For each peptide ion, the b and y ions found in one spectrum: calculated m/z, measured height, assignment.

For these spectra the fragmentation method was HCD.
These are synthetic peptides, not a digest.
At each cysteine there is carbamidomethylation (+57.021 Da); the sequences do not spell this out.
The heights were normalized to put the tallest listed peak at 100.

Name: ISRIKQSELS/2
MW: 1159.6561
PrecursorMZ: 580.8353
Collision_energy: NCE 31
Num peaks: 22
106.050 3 y1
201.123 9 b2
219.134 25 y2
348.177 1 y3
357.224 14 b3
363.735 5 b6 2+
407.251 8 b7 2+
435.209 2 y4
470.309 14 b4
471.772 62 b8 2+
480.777 2 y8 2+
524.293 5 y9 2+
528.314 100 b9 2+
563.267 2 y5
598.404 24 b5
691.362 2 y6
726.462 22 b6
804.446 2 y7
813.494 7 b7
942.537 35 b8
1047.579 3 y9
1055.621 1 b9

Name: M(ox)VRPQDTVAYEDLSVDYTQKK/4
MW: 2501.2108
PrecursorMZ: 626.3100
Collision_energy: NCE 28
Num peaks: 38
147.113 11 y1
247.111 3 b2
275.208 3 y2
334.192 3 y5 2+
372.179 12 b6 2+
391.706 3 y6 2+
403.212 5 b3
403.266 3 y3
422.703 40 b7 2+
441.240 3 y7 2+
472.237 7 b8 2+
484.756 8 y8 2+
496.912 3 y12 3+
504.314 4 y4
507.755 6 b9 2+
541.298 10 y9 2+
589.287 7 b10 2+
598.812 14 y10 2+
628.324 6 b5
663.333 28 y11 2+
667.377 16 y5
711.322 5 b12 2+
743.350 21 b6
744.864 51 y12 2+
752.710 7 y19 3+
780.383 100 y13 2+
782.404 30 y6
829.917 24 y14 2+
844.398 36 b7
880.441 9 y15 2+
881.473 18 y7
937.955 3 y16 2+
943.467 13 b8
968.505 27 y8
1014.504 9 b9
1081.589 7 y9
1196.616 9 y10
1325.658 4 y11

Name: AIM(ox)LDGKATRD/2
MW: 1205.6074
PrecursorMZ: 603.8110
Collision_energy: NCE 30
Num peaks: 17
185.128 24 b2
290.146 2 y2
332.164 51 b3
381.691 2 y7 2+
391.194 7 y3
438.233 7 y8 2+
445.248 5 b4
462.231 22 y4
511.750 100 y9 2+
537.292 10 b10 2+
560.275 7 b5
568.292 20 y10 2+
590.326 7 y5
647.347 46 y6
762.374 51 y7
875.458 46 y8
1022.494 22 y9

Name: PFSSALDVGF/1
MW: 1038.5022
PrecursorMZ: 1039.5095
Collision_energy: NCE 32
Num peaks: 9
223.108 3 y2
245.128 37 b2
332.160 51 b3
419.193 22 b4
490.230 47 b5
603.314 29 b6
718.341 100 b7
817.409 8 b8
874.430 4 b9

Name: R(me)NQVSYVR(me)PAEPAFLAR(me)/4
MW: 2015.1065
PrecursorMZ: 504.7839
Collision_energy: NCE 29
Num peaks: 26
189.135 5 y1
207.116 4 b3 2+
256.651 2 b4 2+
260.172 10 y2
260.666 5 y4 2+
285.167 3 b2
300.167 3 b5 2+
344.711 14 y6 2+
373.256 18 y3
413.226 20 b3
512.294 4 b4
516.291 2 b8 2+
520.324 36 y4
578.335 1 y10 2+
591.361 10 y5
599.326 2 b5
600.336 5 b10 2+
627.870 5 y11 2+
664.857 100 b11 2+
688.414 8 y6
709.401 10 y12 2+
748.902 32 b13 2+
752.917 27 y13 2+
762.389 1 b6
822.436 7 b14 2+
985.547 1 y9

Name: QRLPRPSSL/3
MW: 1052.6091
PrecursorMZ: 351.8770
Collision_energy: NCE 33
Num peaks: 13
132.102 100 y1
199.629 3 b3 2+
219.134 16 y2
285.167 39 b2
326.206 92 b5 2+
374.732 25 b6 2+
398.251 26 b3
418.248 78 b7 2+
461.764 44 b8 2+
495.304 9 b4
651.405 5 b5
656.373 8 y6
835.490 6 b7